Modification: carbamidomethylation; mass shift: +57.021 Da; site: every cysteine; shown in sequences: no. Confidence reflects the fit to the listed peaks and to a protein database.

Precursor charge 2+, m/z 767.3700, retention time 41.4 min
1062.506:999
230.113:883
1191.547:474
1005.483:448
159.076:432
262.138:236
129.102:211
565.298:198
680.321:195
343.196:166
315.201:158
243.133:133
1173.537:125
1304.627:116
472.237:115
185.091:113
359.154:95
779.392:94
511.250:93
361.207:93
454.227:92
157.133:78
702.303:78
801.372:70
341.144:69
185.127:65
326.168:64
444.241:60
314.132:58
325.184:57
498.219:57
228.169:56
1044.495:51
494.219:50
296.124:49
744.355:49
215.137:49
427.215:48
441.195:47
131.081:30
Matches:
1. TGALEGPEVDGFVKD	very high
Elemental formula: C67H104N16O25
Precursor mass error: -6.8 ppm
Bond coverage: 10 of 14
Neutral mass: 1532.725 Da
Stretches of unproven order: T1-G2, P7-E8, G11-F12, K14-D15
Fragment matches:
  262.138 y2 +KD
  361.207 y3 +V
  565.298 y5 +GF
  680.321 y6 +D
  779.392 y7 +V
  1005.483 y9 +PE
  1062.506 y10 +G
  1191.547 y11 +E
  1304.627 y12 +L
  159.076 b2 +TG
  230.113 b3 +A
  343.196 b4 +L
  472.237 b5 +E
  1173.537 b12
  1044.495 y10-H2O
  325.184 b4-H2O
  454.227 b5-H2O
  511.250 b6-H2O
  131.081 a2
  315.201 a4
  444.241 a5
  157.133 AL-CO internal
  185.127 AL internal
  215.137 LE-CO internal
  228.169 VK internal
  243.133 LE internal
  326.168 PEV internal
  441.195 PEVD internal
  498.219 PEVDG internal

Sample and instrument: Sample organism: Homo sapiens. Fragmentation was done with HCD.